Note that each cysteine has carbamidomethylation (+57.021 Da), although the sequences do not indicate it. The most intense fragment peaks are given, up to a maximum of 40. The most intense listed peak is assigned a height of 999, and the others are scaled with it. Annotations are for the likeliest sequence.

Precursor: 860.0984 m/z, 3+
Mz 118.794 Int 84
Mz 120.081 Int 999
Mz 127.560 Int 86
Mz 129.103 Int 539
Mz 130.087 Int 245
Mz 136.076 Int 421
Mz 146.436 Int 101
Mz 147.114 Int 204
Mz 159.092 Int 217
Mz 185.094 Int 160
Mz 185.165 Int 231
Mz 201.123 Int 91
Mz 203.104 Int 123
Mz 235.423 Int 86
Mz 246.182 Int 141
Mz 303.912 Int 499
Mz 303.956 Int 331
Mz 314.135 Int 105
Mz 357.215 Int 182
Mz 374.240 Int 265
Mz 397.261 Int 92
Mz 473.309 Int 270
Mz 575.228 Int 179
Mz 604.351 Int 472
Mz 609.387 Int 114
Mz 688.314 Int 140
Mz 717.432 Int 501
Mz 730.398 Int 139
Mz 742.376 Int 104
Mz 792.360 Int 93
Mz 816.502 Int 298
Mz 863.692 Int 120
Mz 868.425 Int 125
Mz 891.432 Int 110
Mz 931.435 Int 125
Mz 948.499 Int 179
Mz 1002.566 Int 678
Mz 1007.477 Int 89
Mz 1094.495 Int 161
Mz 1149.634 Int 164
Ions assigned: 147.114 = y(1) | 246.182 = y(2) | 374.240 = y(3) | 473.309 = y(4) | 604.351 = y(5) | 717.432 = y(6) | 816.502 = y(7) | 1002.566 = y(9) | 1149.634 = y(10) | 203.104 = b(2) | 575.228 = b(5) | 688.314 = b(6) | 931.435 = b(8) | 1094.495 = b(9) | 129.103 = y(1)-H2O | 130.087 = y(1)-NH3 | 357.215 = y(3)-NH3 | 185.094 = b(2)-H2O | 314.135 = b(3)-H2O | 120.081 = immonium F | 136.076 = immonium Y
Peptide call: TTEQDLKDYFSTFGEVLMVQVK
Estimated confidence: 99%
Alternative assignments: nothing close
Formula: C116H180N26O38S | Theoretical neutral mass: 2577.2673 Da | Error: +2.4 ppm | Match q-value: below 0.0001 | From protein: TAR DNA-binding protein 43 (Tardbp, Q921F2) | Location: 115-136 | Precursor neutral mass: 2577.273 Da

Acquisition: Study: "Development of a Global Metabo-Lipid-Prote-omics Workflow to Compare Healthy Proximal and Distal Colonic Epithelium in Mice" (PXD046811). The sample comes from Mus musculus. The protein sample was treated with trypsin for digestion. Fragmentation by HCD; spectra measured on Q Exactive HF-X.